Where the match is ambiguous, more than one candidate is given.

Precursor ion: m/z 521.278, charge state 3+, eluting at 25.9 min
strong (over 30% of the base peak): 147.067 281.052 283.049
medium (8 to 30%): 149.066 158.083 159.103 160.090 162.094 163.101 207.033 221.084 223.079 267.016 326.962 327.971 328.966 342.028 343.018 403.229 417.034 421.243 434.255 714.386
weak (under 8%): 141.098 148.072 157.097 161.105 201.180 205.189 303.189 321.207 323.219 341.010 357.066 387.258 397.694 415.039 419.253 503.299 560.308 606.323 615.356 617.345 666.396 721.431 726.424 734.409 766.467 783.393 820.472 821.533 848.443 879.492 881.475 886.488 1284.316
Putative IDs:
  (+304.21)-EATAGNPGGQTVR: 90%
Modified residues: an iTRAQ 8-plex tag on the N-terminus
Formula: C57[13C]7H108N21[15N]O23
Calculated mass: 1560.8163 Da
Intensity explained: 7%
Cleavages seen: 6 of 12
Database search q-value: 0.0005
Protein's organism: Homo sapiens
Order taken from the database: A2-G5, Q10-R13
Fragment matches: 434.255 b1; 503.299 y4; 560.308 y5; 617.345 y6; 714.386 y7; 734.409 b5; 848.443 b6

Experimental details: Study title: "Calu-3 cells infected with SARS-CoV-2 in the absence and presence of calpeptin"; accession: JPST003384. The sample was taken from Homo sapiens. Sample conditions: strain: Calu-3; material: cells. The protease here was trypsin. Tandem mass spectra were obtained on TripleTOF 5600.